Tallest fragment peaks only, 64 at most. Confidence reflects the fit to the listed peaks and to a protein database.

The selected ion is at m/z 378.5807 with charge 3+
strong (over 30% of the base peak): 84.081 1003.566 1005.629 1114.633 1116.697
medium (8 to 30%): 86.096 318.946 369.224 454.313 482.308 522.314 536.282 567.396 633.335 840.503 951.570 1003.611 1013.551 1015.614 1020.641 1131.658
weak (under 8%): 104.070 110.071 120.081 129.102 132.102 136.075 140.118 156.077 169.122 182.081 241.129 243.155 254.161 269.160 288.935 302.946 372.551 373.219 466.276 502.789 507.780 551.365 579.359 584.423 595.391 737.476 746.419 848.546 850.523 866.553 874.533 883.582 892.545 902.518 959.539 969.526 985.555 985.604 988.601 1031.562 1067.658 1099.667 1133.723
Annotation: 132.10 y1 +L | 269.16 y2 +H | 522.31 y4 +PR | 1005.63 y8 | 988.60 y8-NH3 | 369.22 b3-NH3 | 482.31 b4-NH3 | 595.39 b5-NH3 | 848.55 b7-NH3 | 985.60 b8-NH3 | 1133.72 precursor | 84.08 imm K-NH3 | 86.10 imm L/I | 110.07 imm H
Peptide: KTRIIPRHL [confident]
PTMs: none
Elemental formula: C51H92N18O11
Calculated monoisotopic mass: 1132.7193 Da
Error: +0.9 ppm
Matched intensity: 31%

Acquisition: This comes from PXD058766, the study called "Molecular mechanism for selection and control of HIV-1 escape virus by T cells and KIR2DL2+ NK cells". The study's record names Homo sapiens and Human immunodeficiency virus 1. No digest: the peptides were measured without adding a protease. Spectrometer: Q Exactive HF.